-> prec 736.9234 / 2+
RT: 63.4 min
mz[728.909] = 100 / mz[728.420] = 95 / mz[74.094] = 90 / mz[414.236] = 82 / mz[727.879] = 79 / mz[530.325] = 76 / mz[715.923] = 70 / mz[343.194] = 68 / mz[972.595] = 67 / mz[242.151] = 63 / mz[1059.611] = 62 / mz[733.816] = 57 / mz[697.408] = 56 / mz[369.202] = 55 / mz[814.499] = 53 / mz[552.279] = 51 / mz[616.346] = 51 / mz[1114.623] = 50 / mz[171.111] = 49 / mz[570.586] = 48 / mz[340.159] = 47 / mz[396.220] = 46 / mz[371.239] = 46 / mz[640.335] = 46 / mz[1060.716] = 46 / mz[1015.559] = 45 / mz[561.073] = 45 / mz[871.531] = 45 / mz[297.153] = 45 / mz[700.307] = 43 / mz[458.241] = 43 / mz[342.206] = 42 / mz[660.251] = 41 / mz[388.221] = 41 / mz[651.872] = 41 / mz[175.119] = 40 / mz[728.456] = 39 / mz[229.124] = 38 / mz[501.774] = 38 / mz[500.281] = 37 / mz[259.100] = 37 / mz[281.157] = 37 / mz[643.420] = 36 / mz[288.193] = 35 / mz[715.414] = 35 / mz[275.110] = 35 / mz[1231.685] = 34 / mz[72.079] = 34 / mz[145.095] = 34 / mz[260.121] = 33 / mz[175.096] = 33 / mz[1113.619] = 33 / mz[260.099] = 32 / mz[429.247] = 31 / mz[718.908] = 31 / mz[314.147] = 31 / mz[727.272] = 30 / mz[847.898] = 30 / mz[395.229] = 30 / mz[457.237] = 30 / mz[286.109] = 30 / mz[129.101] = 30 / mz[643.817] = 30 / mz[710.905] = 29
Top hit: VAATASTGK(+43.01)LELLR
Assignment confidence: moderate, 80%
Other candidates: none
Measured neutral mass: 1471.832 Da
Peak identities:
mz[728.909] = 100 [?] / mz[728.420] = 95 [p-NH3²⁺] / mz[74.094] = 90 [?] / mz[414.236] = 82 [b5] / mz[727.879] = 79 [?] / mz[530.325] = 76 [y4] / mz[715.923] = 70 [?] / mz[343.194] = 68 [b4] / mz[972.595] = 67 [y8] / mz[242.151] = 63 [b3] / mz[1059.611] = 62 [y9] / mz[733.816] = 57 [?] / mz[697.408] = 56 [?] / mz[369.202] = 55 [?] / mz[814.499] = 53 [y6] / mz[552.279] = 51 [?] / mz[616.346] = 51 [y11²⁺] / mz[1114.623] = 50 [?] / mz[171.111] = 49 [b2] / mz[570.586] = 48 [?] / mz[340.159] = 47 [?] / mz[396.220] = 46 [b5-H2O] / mz[371.239] = 46 [?] / mz[640.335] = 46 [?] / mz[1060.716] = 46 [?] / mz[1015.559] = 45 [?] / mz[561.073] = 45 [?] / mz[871.531] = 45 [y7] / mz[297.153] = 45 [?] / mz[700.307] = 43 [?] / mz[458.241] = 43 [?] / mz[342.206] = 42 [?] / mz[660.251] = 41 [?] / mz[388.221] = 41 [?] / mz[651.872] = 41 [y12²⁺] / mz[175.119] = 40 [y1] / mz[728.456] = 39 [?] / mz[229.124] = 38 [?] / mz[501.774] = 38 [?] / mz[500.281] = 37 [?] / mz[259.100] = 37 [?] / mz[281.157] = 37 [?] / mz[643.420] = 36 [y5] / mz[288.193] = 35 [?] / mz[715.414] = 35 [?] / mz[275.110] = 35 [?] / mz[1231.685] = 34 [y11] / mz[72.079] = 34 [Imm-V] / mz[145.095] = 34 [?] / mz[260.121] = 33 [int TAS] / mz[175.096] = 33 [?] / mz[1113.619] = 33 [y10-NH3] / mz[260.099] = 32 [?] / mz[429.247] = 31 [?] / mz[718.908] = 31 [?] / mz[314.147] = 31 [?] / mz[727.272] = 30 [?] / mz[847.898] = 30 [?] / mz[395.229] = 30 [?] / mz[457.237] = 30 [?] / mz[286.109] = 30 [?] / mz[129.101] = 30 [?] / mz[643.817] = 30 [?] / mz[710.905] = 29 [?]

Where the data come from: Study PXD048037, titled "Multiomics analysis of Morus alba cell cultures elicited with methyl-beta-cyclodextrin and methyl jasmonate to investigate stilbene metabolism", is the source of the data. The sample was obtained from Morus alba. The sample: material: suspension culture cells; extract: total protein, phenol extraction, tryptic digest. The proteins were cleaved with trypsin. Instrument = 6550 iFunnel Q-TOF LC/MS; fragmentation = CID.